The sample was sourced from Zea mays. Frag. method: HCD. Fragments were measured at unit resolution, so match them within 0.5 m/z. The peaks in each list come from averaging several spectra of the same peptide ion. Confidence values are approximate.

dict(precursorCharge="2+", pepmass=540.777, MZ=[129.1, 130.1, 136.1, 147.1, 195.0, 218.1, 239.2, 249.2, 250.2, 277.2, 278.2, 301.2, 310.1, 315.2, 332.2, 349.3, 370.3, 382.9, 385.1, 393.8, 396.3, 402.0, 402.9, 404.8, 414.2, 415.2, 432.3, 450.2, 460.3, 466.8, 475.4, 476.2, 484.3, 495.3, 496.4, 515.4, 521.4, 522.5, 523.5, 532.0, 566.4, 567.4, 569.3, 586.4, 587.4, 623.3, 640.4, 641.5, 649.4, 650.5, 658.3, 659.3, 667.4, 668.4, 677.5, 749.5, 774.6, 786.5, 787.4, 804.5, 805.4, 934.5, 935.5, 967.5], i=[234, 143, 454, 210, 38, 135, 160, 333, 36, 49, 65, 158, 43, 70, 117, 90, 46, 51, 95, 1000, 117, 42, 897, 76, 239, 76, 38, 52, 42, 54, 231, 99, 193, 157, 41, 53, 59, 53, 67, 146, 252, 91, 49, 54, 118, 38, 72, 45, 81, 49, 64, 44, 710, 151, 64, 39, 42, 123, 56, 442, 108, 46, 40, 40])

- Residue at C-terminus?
  K (lysine).

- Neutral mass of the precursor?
  1079.539 Da, which is the difference m/z − 1.00728 multiplied by 2.

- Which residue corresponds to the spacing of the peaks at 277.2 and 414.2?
  Taking the difference yields 137.0, in agreement with histidine (H), residue mass 137.1.

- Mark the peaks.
  147.1 (y1), 218.1 (y2), 332.2 (y3), 495.3 (y4), 566.4 (y5), 667.4 (y6), 804.5 (y7), 402.9 (y7²⁺), 967.5 (y8), 484.3 (y8²⁺), 277.2 (b2), 414.2 (b3), 515.4 (b4), 586.4 (b5), 749.5 (b6), 934.5 (b8), 129.1 (y1-H2O), 315.2 (y3-NH3), 649.4 (y6-H2O), 786.5 (y7-H2O), 393.8 (y7-H2O²⁺), 475.4 (y8-H2O²⁺), 396.3 (b3-H2O), 249.2 (a2), 532.0 (parent-H2O²⁺), 136.1 (imm(Y)), 415.2 (b3 M+1), 496.4 (y4 M+1), 567.4 (y5 M+1), 668.4 (y6 M+1), 805.4 (y7 M+1)

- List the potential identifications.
  * LYHTAYNAK (99%)

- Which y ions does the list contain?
  y1, y2, y3, y4, y5, y6, y7 and y8.